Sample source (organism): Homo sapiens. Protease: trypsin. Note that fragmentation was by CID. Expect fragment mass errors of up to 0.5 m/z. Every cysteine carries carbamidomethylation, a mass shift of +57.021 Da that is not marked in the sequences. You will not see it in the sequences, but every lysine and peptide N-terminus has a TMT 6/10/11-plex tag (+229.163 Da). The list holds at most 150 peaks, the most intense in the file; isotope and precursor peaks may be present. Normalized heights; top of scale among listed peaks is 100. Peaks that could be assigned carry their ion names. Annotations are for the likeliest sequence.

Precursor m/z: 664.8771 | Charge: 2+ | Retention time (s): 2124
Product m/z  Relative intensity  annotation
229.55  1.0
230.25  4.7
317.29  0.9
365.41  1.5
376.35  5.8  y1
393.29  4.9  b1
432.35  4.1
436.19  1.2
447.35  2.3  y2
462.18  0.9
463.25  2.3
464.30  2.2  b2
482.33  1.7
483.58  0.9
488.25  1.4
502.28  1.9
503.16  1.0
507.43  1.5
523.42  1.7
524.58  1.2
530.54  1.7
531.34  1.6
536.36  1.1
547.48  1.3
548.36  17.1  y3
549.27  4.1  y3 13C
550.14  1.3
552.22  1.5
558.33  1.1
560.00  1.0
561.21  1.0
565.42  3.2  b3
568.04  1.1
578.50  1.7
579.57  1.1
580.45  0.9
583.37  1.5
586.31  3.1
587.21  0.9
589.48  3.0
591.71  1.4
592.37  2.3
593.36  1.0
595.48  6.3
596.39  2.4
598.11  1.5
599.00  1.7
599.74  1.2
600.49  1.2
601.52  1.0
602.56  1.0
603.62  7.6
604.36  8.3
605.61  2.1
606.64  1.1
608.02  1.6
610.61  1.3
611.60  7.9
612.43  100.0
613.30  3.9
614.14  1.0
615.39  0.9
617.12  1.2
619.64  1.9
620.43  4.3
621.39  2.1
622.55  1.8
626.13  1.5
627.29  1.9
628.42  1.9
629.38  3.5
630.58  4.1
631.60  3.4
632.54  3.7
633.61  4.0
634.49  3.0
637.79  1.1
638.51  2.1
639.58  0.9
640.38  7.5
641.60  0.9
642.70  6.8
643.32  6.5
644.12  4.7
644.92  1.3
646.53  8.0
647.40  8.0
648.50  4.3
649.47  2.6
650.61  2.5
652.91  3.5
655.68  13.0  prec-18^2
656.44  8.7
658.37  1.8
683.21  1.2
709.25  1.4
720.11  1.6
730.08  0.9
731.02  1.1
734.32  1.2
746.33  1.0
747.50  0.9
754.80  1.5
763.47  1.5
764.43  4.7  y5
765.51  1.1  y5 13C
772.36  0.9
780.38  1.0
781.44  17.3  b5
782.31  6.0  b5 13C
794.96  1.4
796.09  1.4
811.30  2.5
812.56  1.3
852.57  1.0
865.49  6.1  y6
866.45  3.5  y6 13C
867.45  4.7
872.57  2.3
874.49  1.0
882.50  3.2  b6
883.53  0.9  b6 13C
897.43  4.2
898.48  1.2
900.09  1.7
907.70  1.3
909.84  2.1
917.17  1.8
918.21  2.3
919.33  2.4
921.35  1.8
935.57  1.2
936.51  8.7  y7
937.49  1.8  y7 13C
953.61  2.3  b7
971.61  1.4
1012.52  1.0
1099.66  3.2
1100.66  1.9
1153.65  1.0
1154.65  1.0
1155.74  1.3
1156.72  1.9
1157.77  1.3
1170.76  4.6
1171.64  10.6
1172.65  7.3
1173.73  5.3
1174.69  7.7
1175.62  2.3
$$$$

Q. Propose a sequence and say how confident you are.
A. YATTDTAK (99%)

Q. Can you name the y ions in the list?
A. y1, y2, y3, y5, y6 and y7.

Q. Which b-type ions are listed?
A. b1, b2, b3, b5, b6 and b7.